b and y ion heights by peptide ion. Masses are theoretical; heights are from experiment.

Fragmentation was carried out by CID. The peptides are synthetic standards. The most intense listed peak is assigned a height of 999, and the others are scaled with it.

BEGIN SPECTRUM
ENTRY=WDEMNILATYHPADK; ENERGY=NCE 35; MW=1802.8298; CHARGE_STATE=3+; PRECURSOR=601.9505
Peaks
1) 215.6185 (Intensität 24) <y4²⁺>
2) 262.1397 (Intensität 12) <y2>
3) 284.1479 (Intensität 37) <y5²⁺>
4) 302.1135 (Intensität 97) <b2>
5) 333.1768 (Intensität 158) <y3>
6) 365.6796 (Intensität 37) <y6²⁺>
7) 416.2034 (Intensität 122) <y7²⁺>
8) 430.2296 (Intensität 207) <y4>
9) 431.1561 (Intensität 85) <b3>
10) 508.2640 (Intensität 414) <y9²⁺>
11) 562.1966 (Intensität 61) <b4>
12) 564.8060 (Intensität 85) <y10²⁺>
13) 567.2885 (Intensität 146) <y5>
14) 621.8275 (Intensität 207) <y11²⁺>
15) 676.2396 (Intensität 24) <b5>
16) 687.8110 (Intensität 219) <b11²⁺>
17) 730.3519 (Intensität 110) <y6>
18) 751.8690 (Intensität 999) <y13²⁺>
19) 771.8559 (Intensität 12) <b13²⁺>
20) 789.3236 (Intensität 268) <b6>
21) 809.3825 (Intensität 536) <y14²⁺>
22) 829.3694 (Intensität 97) <b14²⁺>
23) 831.3995 (Intensität 171) <y7>
24) 902.4077 (Intensität 231) <b7>
25) 973.4448 (Intensität 12) <b8>
26) 1015.5208 (Intensität 73) <y9>
27) 1242.6477 (Intensität 73) <y11>
END SPECTRUM

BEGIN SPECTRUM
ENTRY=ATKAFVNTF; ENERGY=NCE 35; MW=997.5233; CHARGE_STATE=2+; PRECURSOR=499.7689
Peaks
1) 166.0863 (Intensität 90) <y1>
2) 173.0921 (Intensität 30) <b2>
3) 186.6157 (Intensität 20) <b4²⁺>
4) 267.1339 (Intensität 110) <y2>
5) 301.1870 (Intensität 50) <b3>
6) 366.7056 (Intensität 20) <b7²⁺>
7) 372.2242 (Intensität 140) <b4>
8) 381.1768 (Intensität 220) <y3>
9) 413.7265 (Intensität 40) <y7²⁺>
10) 417.2294 (Intensität 130) <b8²⁺>
11) 464.2504 (Intensität 70) <y8²⁺>
12) 480.2453 (Intensität 160) <y4>
13) 519.2925 (Intensität 220) <b5>
14) 618.3610 (Intensität 999) <b6>
15) 627.3137 (Intensität 150) <y5>
16) 698.3508 (Intensität 100) <y6>
17) 732.4039 (Intensität 160) <b7>
18) 826.4457 (Intensität 110) <y7>
19) 833.4516 (Intensität 280) <b8>
END SPECTRUM

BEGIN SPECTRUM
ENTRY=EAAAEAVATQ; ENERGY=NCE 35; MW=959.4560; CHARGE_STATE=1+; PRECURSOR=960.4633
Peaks
1) 343.1612 (Intensität 60) <b4>
2) 418.2296 (Intensität 40) <y4>
3) 472.2038 (Intensität 40) <b5>
4) 489.2667 (Intensität 40) <y5>
5) 543.2409 (Intensität 150) <b6>
6) 618.3093 (Intensität 30) <y6>
7) 642.3093 (Intensität 719) <b7>
8) 689.3464 (Intensität 30) <y7>
9) 713.3464 (Intensität 659) <b8>
10) 760.3835 (Intensität 30) <y8>
11) 814.3941 (Intensität 999) <b9>
END SPECTRUM

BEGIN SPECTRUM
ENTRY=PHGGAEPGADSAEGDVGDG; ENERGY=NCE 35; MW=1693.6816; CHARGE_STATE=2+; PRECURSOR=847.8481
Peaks
1) 248.0877 (Intensität 10) <y3>
2) 347.1561 (Intensität 70) <y4>
3) 420.1990 (Intensität 50) <b5>
4) 445.1936 (Intensität 10) <b10²⁺>
5) 462.1831 (Intensität 70) <y5>
6) 519.2045 (Intensität 50) <y6>
7) 549.2416 (Intensität 480) <b6>
8) 588.7495 (Intensität 60) <b13²⁺>
9) 617.2602 (Intensität 30) <b14²⁺>
10) 646.2944 (Intensität 50) <b7>
11) 648.2471 (Intensität 100) <y7>
12) 674.7736 (Intensität 539) <b15²⁺>
13) 703.3158 (Intensität 50) <b8>
14) 719.2842 (Intensität 50) <y8>
15) 724.3079 (Intensität 789) <b16²⁺>
16) 752.8186 (Intensität 480) <b17²⁺>
17) 774.3529 (Intensität 140) <b9>
18) 799.3217 (Intensität 30) <y18²⁺>
19) 806.3163 (Intensität 160) <y9>
20) 810.3320 (Intensität 999) <b18²⁺>
21) 889.3799 (Intensität 230) <b10>
22) 921.3432 (Intensität 40) <y10>
23) 976.4119 (Intensität 90) <b11>
24) 992.3803 (Intensität 20) <y11>
25) 1047.4490 (Intensität 200) <b12>
26) 1049.4017 (Intensität 30) <y12>
27) 1146.4546 (Intensität 629) <y13>
28) 1176.4916 (Intensität 250) <b13>
29) 1233.5131 (Intensität 60) <b14>
30) 1275.4972 (Intensität 30) <y14>
31) 1348.5400 (Intensität 220) <b15>
32) 1447.6084 (Intensität 30) <b16>
33) 1460.5771 (Intensität 20) <y17>
END SPECTRUM

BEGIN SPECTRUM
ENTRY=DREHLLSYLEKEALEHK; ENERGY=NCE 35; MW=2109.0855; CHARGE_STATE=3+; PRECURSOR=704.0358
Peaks
1) 272.1353 (Intensität 31) <b2>
2) 284.1717 (Intensität 123) <y2>
3) 326.1641 (Intensität 92) <b5²⁺>
4) 363.6927 (Intensität 15) <y6²⁺>
5) 382.7061 (Intensität 108) <b6²⁺>
6) 401.1779 (Intensität 46) <b3>
7) 413.2143 (Intensität 46) <y3>
8) 426.2221 (Intensität 138) <b7²⁺>
9) 427.7402 (Intensität 92) <y7²⁺>
10) 492.2614 (Intensität 46) <y8²⁺>
11) 507.7538 (Intensität 108) <b8²⁺>
12) 526.2984 (Intensität 77) <y4>
13) 538.2368 (Intensität 169) <b4>
14) 548.8035 (Intensität 92) <y9²⁺>
15) 564.2958 (Intensität 184) <b9²⁺>
16) 597.3355 (Intensität 246) <y5>
17) 628.8171 (Intensität 215) <b10²⁺>
18) 630.3351 (Intensität 154) <y10²⁺>
19) 651.3209 (Intensität 261) <b5>
20) 673.8512 (Intensität 169) <y11²⁺>
21) 692.8646 (Intensität 492) <b11²⁺>
22) 726.3781 (Intensität 261) <y6>
23) 730.3932 (Intensität 77) <y12²⁺>
24) 757.3859 (Intensität 154) <b12²⁺>
25) 764.4050 (Intensität 307) <b6>
26) 786.9352 (Intensität 77) <y13²⁺>
27) 792.9045 (Intensität 154) <b13²⁺>
28) 849.4465 (Intensität 261) <b14²⁺>
29) 851.4370 (Intensität 154) <b7>
30) 854.4730 (Intensität 215) <y7>
31) 855.4647 (Intensität 169) <y14²⁺>
32) 913.9678 (Intensität 999) <b15²⁺>
33) 919.9860 (Intensität 92) <y15²⁺>
34) 982.4973 (Intensität 769) <b16²⁺>
35) 983.5156 (Intensität 584) <y8>
36) 998.0366 (Intensität 46) <y16²⁺>
37) 1014.5003 (Intensität 184) <b8>
38) 1096.5997 (Intensität 77) <y9>
39) 1127.5844 (Intensität 154) <b9>
40) 1256.6270 (Intensität 184) <b10>
41) 1259.6631 (Intensität 31) <y10>
42) 1346.6951 (Intensität 31) <y11>
END SPECTRUM

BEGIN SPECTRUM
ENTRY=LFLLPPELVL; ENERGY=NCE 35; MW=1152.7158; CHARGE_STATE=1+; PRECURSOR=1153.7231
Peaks
1) 570.3497 (Intensität 10) <y5>
2) 667.4025 (Intensität 999) <y6>
3) 780.4866 (Intensität 190) <y7>
4) 810.4760 (Intensität 90) <b7>
5) 893.5706 (Intensität 40) <y8>
6) 923.5601 (Intensität 270) <b8>
7) 1022.6285 (Intensität 519) <b9>
8) 1040.6390 (Intensität 20) <y9>
END SPECTRUM

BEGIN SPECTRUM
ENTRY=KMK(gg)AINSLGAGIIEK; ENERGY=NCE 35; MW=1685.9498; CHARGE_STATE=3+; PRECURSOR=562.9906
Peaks
1) 260.1427 (Intensität 10) <b2>
2) 276.1554 (Intensität 30) <y2>
3) 315.6947 (Intensität 30) <y6²⁺>
4) 343.7045 (Intensität 40) <b5²⁺>
5) 389.2395 (Intensität 50) <y3>
6) 400.7475 (Intensität 70) <y8²⁺>
7) 444.2420 (Intensität 120) <b7²⁺>
8) 500.7841 (Intensität 500) <b8²⁺>
9) 501.2849 (Intensität 260) <y10²⁺>
10) 502.3235 (Intensität 40) <y4>
11) 529.2948 (Intensität 120) <b9²⁺>
12) 573.3177 (Intensität 30) <b4>
13) 593.3455 (Intensität 30) <y12²⁺>
14) 630.3821 (Intensität 110) <y6>
15) 649.8661 (Intensität 50) <b12²⁺>
16) 686.4018 (Intensität 120) <b5>
17) 687.4036 (Intensität 999) <y7>
18) 706.4081 (Intensität 30) <b13²⁺>
19) 770.9294 (Intensität 110) <b14²⁺>
20) 779.9347 (Intensität 20) <y14²⁺>
21) 800.4876 (Intensität 120) <y8>
22) 887.5197 (Intensität 70) <y9>
23) 1001.5626 (Intensität 20) <y10>
END SPECTRUM

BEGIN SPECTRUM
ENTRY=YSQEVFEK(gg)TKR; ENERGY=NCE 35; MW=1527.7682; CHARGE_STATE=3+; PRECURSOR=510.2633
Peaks
1) 175.1190 (Intensität 10) <y1>
2) 251.1026 (Intensität 90) <b2>
3) 323.7034 (Intensität 20) <y4²⁺>
4) 379.1612 (Intensität 30) <b3>
5) 388.2247 (Intensität 20) <y5²⁺>
6) 404.2616 (Intensität 10) <y3>
7) 461.7589 (Intensität 190) <y6²⁺>
8) 575.8144 (Intensität 390) <y8²⁺>
9) 607.2722 (Intensität 10) <b5>
10) 639.8437 (Intensität 999) <y9²⁺>
11) 646.3995 (Intensität 20) <y4>
12) 683.3597 (Intensität 809) <y10²⁺>
13) 775.4421 (Intensität 10) <y5>
END SPECTRUM

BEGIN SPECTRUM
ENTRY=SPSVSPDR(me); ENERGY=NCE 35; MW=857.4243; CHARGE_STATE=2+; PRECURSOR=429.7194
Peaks
1) 185.0921 (Intensität 190) <b2>
2) 189.1346 (Intensität 40) <y1>
3) 244.6268 (Intensität 20) <y4²⁺>
4) 272.1241 (Intensität 60) <b3>
5) 337.6770 (Intensität 60) <y6²⁺>
6) 371.1925 (Intensität 130) <b4>
7) 386.2034 (Intensität 270) <y7²⁺>
8) 401.2143 (Intensität 240) <y3>
9) 458.2245 (Intensität 80) <b5>
10) 488.2463 (Intensität 999) <y4>
11) 587.3148 (Intensität 170) <y5>
12) 670.3043 (Intensität 30) <b7>
13) 674.3468 (Intensität 380) <y6>
END SPECTRUM

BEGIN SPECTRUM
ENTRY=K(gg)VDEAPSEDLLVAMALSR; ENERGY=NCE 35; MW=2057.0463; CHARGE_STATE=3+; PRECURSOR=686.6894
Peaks
1) 229.1239 (Intensität 10) <b3²⁺>
2) 262.1510 (Intensität 270) <y2>
3) 324.6785 (Intensität 10) <y6²⁺>
4) 329.1638 (Intensität 20) <b5²⁺>
5) 342.2136 (Intensität 50) <b2>
6) 374.2127 (Intensität 10) <y7²⁺>
7) 375.2350 (Intensität 390) <y3>
8) 430.7548 (Intensität 20) <y8²⁺>
9) 446.2722 (Intensität 460) <y4>
10) 457.2405 (Intensität 30) <b3>
11) 485.7274 (Intensität 20) <b8²⁺>
12) 487.2968 (Intensität 30) <y9²⁺>
13) 543.2409 (Intensität 80) <b9²⁺>
14) 544.8102 (Intensität 30) <y10²⁺>
15) 577.3126 (Intensität 679) <y5>
16) 586.2831 (Intensität 160) <b4>
17) 599.7830 (Intensität 300) <b10²⁺>
18) 609.3315 (Intensität 20) <y11²⁺>
19) 648.3497 (Intensität 749) <y6>
20) 652.8476 (Intensität 60) <y12²⁺>
21) 656.3250 (Intensität 799) <b11²⁺>
22) 657.3203 (Intensität 300) <b5>
23) 701.3740 (Intensität 40) <y13²⁺>
24) 705.8592 (Intensität 519) <b12²⁺>
25) 736.8925 (Intensität 40) <y14²⁺>
26) 741.3777 (Intensität 899) <b13²⁺>
27) 747.4182 (Intensität 440) <y7>
28) 754.3730 (Intensität 180) <b6>
29) 801.4138 (Intensität 70) <y15²⁺>
30) 806.8980 (Intensität 320) <b14²⁺>
31) 841.4050 (Intensität 80) <b7>
32) 842.4166 (Intensität 999) <b15²⁺>
33) 858.9273 (Intensität 50) <y16²⁺>
34) 860.5023 (Intensität 140) <y8>
35) 898.9586 (Intensität 450) <b16²⁺>
36) 908.4615 (Intensität 80) <y17²⁺>
37) 942.4746 (Intensität 539) <b17²⁺>
38) 970.4476 (Intensität 50) <b8>
39) 973.5863 (Intensität 30) <y9>
40) 1085.4746 (Intensität 20) <b9>
41) 1198.5586 (Intensität 40) <b10>
42) 1311.6427 (Intensität 20) <b11>
END SPECTRUM

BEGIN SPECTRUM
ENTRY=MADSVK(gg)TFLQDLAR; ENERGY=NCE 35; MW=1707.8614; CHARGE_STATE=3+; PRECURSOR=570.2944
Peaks
1) 175.1190 (Intensität 90) <y1>
2) 203.0849 (Intensität 120) <b2>
3) 246.1561 (Intensität 60) <y2>
4) 301.6665 (Intensität 40) <y5²⁺>
5) 318.1118 (Intensität 90) <b3>
6) 358.2085 (Intensität 90) <y6²⁺>
7) 359.2401 (Intensität 140) <y3>
8) 373.6787 (Intensität 20) <b6²⁺>
9) 405.1439 (Intensität 60) <b4>
10) 424.2025 (Intensität 30) <b7²⁺>
11) 431.7427 (Intensität 90) <y7²⁺>
12) 474.2671 (Intensität 380) <y4>
13) 482.2665 (Intensität 150) <y8²⁺>
14) 497.7368 (Intensität 40) <b8²⁺>
15) 504.2122 (Intensität 210) <b5>
16) 554.2788 (Intensität 290) <b9²⁺>
17) 602.3256 (Intensität 619) <y5>
18) 603.3355 (Intensität 999) <y9²⁺>
19) 618.3081 (Intensität 70) <b10²⁺>
20) 652.8697 (Intensität 140) <y10²⁺>
21) 675.8215 (Intensität 70) <b11²⁺>
22) 696.3857 (Intensität 280) <y11²⁺>
23) 715.4097 (Intensität 400) <y6>
24) 732.3636 (Intensität 70) <b12²⁺>
25) 746.3502 (Intensität 150) <b6>
26) 753.8992 (Intensität 879) <y12²⁺>
27) 767.8821 (Intensität 20) <b13²⁺>
28) 789.4177 (Intensität 490) <y13²⁺>
29) 847.3978 (Intensität 50) <b7>
30) 862.4781 (Intensität 90) <y7>
31) 963.5258 (Intensität 80) <y8>
32) 994.4662 (Intensität 80) <b8>
33) 1107.5503 (Intensität 30) <b9>
END SPECTRUM